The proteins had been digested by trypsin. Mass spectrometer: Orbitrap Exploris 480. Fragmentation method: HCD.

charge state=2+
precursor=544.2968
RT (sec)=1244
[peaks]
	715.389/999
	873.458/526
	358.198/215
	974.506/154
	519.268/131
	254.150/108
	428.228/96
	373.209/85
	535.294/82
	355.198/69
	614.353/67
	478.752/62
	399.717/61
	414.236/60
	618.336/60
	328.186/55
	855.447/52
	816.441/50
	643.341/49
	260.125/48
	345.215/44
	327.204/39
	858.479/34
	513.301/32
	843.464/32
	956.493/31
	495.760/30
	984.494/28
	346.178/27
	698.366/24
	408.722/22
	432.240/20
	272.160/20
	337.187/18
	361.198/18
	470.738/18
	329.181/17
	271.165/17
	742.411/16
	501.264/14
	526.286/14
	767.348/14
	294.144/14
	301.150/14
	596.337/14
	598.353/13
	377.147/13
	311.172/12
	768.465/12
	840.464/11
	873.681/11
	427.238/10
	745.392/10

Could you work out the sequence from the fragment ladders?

Charge 2+ and m/z 544.2968 put the neutral mass of the precursor at 1086.579 Da.

We read the y series from the C-terminus, starting from water plus a proton (19.018):
y2 361.198: +342.180 = a gap consistent with R + W
y3 432.240: +71.042 = A
y4 519.268: +87.028 = S
y5 618.336: +99.068 = V
y6 715.389: +97.053 = P
y7 816.441: +101.052 = T
y8 873.458: +57.017 = G
y9 974.506: +101.048 = T
From the end of the y ladder to the whole peptide (MH+): 113.08 = L/I

Stepping through the b ions from the N-terminus, beginning from a proton (1.007):
b ion 272.160: +271.153 = an unassigned stretch
b ion 373.209: +101.049 = T

Result: LTGTPVSA{342.180}, incomplete where a mass is shown. Leu and Ile weigh the same, so both are written L.

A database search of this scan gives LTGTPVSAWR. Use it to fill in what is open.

Gap 342.180 -> WR (342.180)
Whole peptide: calculated 1086.582 Da, measured 1086.579.

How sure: near certain, 99%
Ions assigned: 361.198 -> y2; 432.240 -> y3; 519.268 -> y4; 618.336 -> y5; 715.389 -> y6; 358.198 -> y6^2+; 816.441 -> y7; 408.722 -> y7^2+; 873.458 -> y8; 974.506 -> y9; 272.160 -> b3; 373.209 -> b4; 698.366 -> y6-NH3; 399.717 -> y7-H2O^2+; 855.447 -> y8-H2O; 428.228 -> y8-H2O^2+; 956.493 -> y9-H2O; 478.752 -> y9-H2O^2+; 254.150 -> b3-H2O; 355.198 -> b4-H2O; 345.215 -> a4; 535.294 -> prec-H2O^2+; 260.125 -> int(TGT)